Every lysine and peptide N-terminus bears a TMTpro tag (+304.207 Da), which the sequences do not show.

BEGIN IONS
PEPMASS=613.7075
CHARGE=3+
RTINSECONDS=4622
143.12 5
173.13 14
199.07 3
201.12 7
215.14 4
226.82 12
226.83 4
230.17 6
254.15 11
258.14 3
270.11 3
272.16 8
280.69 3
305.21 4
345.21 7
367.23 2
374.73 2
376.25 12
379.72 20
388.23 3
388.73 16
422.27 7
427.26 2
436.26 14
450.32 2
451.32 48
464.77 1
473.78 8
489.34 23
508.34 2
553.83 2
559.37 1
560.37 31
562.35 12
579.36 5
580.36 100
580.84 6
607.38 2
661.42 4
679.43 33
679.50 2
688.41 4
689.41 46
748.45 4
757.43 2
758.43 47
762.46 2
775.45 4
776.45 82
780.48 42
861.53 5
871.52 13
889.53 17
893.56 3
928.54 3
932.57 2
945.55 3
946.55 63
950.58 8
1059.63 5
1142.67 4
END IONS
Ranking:
- ALAESIGITVEK 99%
Modified residues: only the fixed ones | Elemental formula: C70[13C]14H145N15[15N]4O25 | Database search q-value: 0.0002 | Residues whose order the peaks leave open: none
Peak identities: internal SI-CO (173.13), internal SI (201.12), internal IT (215.14), internal GIT-H2O (254.15), internal SIG (258.14), internal GIT (272.16), whole tag (305.21), b(1) (376.25), y(1) (451.32), b(2) (489.34), b(3) (560.37), y(2)-H2O (562.35), y(2) (580.36), y(3)-H2O (661.42), y(3) (679.43), b(4) (689.41), a(5) (748.45), b(5)-H2O (758.43), y(4)-H2O (762.46), b(5) (776.45), y(4) (780.48), a(6) (861.53), b(6)-H2O (871.52), b(6) (889.53), y(5) (893.56), b(7)-H2O (928.54), y(6)-H2O (932.57), b(7) (946.55), y(6) (950.58), b(8) (1059.63), b(9)-H2O (1142.67)

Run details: Cleavage enzyme: trypsin. Recorded on Orbitrap Fusion Lumos.